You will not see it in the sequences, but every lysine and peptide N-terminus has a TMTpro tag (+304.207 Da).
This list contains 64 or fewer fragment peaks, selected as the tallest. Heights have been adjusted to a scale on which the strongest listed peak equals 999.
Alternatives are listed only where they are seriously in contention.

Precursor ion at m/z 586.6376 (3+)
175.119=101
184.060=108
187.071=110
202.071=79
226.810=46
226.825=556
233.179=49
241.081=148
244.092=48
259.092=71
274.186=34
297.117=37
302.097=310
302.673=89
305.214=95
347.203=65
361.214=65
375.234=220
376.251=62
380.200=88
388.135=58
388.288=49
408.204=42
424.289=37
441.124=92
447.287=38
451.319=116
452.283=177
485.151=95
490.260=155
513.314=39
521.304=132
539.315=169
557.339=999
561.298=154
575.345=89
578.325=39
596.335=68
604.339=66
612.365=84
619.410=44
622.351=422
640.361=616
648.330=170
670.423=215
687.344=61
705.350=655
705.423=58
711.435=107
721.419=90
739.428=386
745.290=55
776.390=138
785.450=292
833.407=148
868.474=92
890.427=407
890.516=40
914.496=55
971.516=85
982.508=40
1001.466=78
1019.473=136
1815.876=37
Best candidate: FSTVQ(deam)GGAGSADTVR
Assignment confidence: 99%
Modifications: deamidation on Q5
Chemical formula: C68[13C]7H121N19[15N]2O27
Calculated monoisotopic mass: 1756.8916 Da
Intensity explained: 54%
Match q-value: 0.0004
Neutral mass: 1756.891 Da
Order not shown by the fragments: none
Peak annotations:
m/z 705.35: y7
m/z 640.36: b3
m/z 622.35: b3-H2O
m/z 890.43: y10
m/z 739.43: b4
m/z 375.23: y3
m/z 452.28: b1
m/z 648.33: y6
m/z 539.32: b2
m/z 490.26: y4
m/z 561.30: y5
m/z 833.41: y9
m/z 776.39: y8
m/z 1019.47: y11
m/z 521.30: b2-H2O
m/z 187.07: int(Q(deam)G)
m/z 711.44: a4
m/z 175.12: y1
m/z 305.21: tag ion
m/z 868.47: b5
m/z 721.42: b4-H2O
m/z 612.37: a3
m/z 1001.47: y11-H2O
m/z 687.34: y7-H2O
m/z 244.09: int(Q(deam)GG)
m/z 408.20: y9-H2O++
m/z 982.51: b7
m/z 424.29: a1
m/z 274.19: y2

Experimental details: Protein digestion was performed with trypsin. Instrument used: Orbitrap Fusion Lumos.